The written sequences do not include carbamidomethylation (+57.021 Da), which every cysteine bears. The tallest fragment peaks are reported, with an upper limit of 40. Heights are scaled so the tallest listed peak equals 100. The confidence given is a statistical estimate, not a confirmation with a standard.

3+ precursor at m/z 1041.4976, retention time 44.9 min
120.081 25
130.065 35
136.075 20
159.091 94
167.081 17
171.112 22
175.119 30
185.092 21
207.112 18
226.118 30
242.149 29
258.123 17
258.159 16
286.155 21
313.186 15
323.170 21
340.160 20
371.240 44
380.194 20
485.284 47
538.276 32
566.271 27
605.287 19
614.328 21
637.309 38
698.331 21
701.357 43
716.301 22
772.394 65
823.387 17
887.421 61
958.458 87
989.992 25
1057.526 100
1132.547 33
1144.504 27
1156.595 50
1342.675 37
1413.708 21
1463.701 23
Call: AVAACDGASK[Acetyl]GNPGPAGWAWVVADASENPVR
Probability correct: 0.99
Elemental formula: C135H204N40O44S
Share of listed intensity explained: 75%
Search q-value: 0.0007
Measured neutral mass: 3121.471 Da
Order taken from the database: A1-V2, C5-A8, S9-N12, P13-W18, P29-V30
Fragment assignments: imm(W) at 159.091; b2 at 171.112; y1 at 175.119; int(GPA) at 226.118; b3 at 242.149; int(WA) at 258.123; int(WV-CO) at 258.159; int(WV) at 286.155; b4 at 313.186; int(PGPA) at 323.170; y3 at 371.240; int(PGPAG) at 380.194; y4 at 485.284; int(PGPAGW) at 566.271; y5 at 614.328; y6 at 701.357; b8 at 716.301; y7 at 772.394; y8 at 887.421; y9 at 958.458; y19^2 at 989.992; y10 at 1057.526; b12 at 1144.504; y11 at 1156.595; y12 at 1342.675; y13 at 1413.708

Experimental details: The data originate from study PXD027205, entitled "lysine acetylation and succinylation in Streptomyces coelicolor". The sample was obtained from Streptomyces coelicolor. The sample: strain: M145; material: mycelium cells; medium: TSB with 50 mM glucose; time: log phase, 2 days. The protease here was trypsin. Fragmentation: HCD; instrument: Q Exactive HF-X.